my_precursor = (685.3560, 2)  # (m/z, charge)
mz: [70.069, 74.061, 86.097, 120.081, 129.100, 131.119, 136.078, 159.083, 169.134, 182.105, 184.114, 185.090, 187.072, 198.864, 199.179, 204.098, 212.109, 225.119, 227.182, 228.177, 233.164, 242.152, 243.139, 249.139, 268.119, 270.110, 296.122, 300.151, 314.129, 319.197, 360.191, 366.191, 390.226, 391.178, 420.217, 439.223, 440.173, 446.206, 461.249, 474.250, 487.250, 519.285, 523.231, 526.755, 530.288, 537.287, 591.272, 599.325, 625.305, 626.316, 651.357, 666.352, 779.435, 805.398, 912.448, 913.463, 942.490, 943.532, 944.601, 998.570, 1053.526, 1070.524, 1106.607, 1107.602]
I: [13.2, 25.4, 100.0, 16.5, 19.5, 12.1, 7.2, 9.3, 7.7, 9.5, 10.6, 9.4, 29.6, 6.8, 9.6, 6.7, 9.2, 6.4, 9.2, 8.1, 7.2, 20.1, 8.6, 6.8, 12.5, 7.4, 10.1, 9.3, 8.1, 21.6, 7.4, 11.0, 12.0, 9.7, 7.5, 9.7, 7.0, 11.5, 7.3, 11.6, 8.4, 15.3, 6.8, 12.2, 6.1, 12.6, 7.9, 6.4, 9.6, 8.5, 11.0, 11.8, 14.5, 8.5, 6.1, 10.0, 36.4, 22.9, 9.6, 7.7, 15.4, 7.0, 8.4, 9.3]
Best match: DALQYLEFAATK, probability 99%
Mods: none
Elemental formula: C63H96N14O20
Calculated monoisotopic mass: 1368.6925 Da
Precursor mass error: +3.6 ppm
Explained intensity: 49%
Bond coverage: 8 of 11
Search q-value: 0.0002
Peak identities: 74.06 = immonium T, 86.10 = immonium L/I, 120.08 = immonium F, 129.10 = y1-H2O, 136.08 = immonium Y, 187.07 = b2, 242.15 = LQ internal, 300.15 = b3, 319.20 = y3, 390.23 = y4, 519.29 = y5-H2O, 526.76 = y9-H2O^2+, 537.29 = y5, 591.27 = b5, 666.35 = y6, 779.44 = y7, 942.49 = y8, 1053.53 = y9-NH3, 1070.52 = y9

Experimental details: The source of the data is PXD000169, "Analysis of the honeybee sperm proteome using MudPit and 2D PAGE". The sample was taken from Apis mellifera. Proteins were subjected to digestion with trypsin.